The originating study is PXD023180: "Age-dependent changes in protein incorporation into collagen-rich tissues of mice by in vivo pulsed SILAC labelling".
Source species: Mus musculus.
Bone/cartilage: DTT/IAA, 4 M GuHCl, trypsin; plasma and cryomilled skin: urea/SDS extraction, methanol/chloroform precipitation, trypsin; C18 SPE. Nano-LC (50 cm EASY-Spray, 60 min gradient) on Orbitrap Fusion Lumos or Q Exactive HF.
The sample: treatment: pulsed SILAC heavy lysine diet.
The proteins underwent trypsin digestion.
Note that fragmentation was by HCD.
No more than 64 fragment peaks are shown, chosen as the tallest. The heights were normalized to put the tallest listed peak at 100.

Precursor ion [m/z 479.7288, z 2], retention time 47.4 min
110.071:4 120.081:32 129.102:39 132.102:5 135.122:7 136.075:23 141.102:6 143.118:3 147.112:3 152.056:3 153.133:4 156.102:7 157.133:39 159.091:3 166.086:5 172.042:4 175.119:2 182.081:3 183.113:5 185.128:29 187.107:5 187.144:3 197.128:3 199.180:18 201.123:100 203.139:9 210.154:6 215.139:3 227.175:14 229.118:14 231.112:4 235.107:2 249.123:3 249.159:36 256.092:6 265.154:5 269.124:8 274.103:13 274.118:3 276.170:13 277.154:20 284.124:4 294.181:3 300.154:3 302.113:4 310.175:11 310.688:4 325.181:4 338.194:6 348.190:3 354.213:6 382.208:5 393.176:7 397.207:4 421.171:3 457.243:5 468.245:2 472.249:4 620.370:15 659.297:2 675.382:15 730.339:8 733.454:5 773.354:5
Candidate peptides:
  DIASDFKY (confidence 0.50)
  other (confidence 0.50)
Assigned peaks: 120.081 (F immonium); 136.075 (Y immonium); 182.081 (y1); 201.123 (a2); 229.118 (b2); 256.092 (ASD-H2O internal); 274.103 (ASD internal); 300.154 (b3); 310.175 (y2); 421.171 (ASDF internal); 457.243 (y3); 659.297 (y5); 730.339 (y6)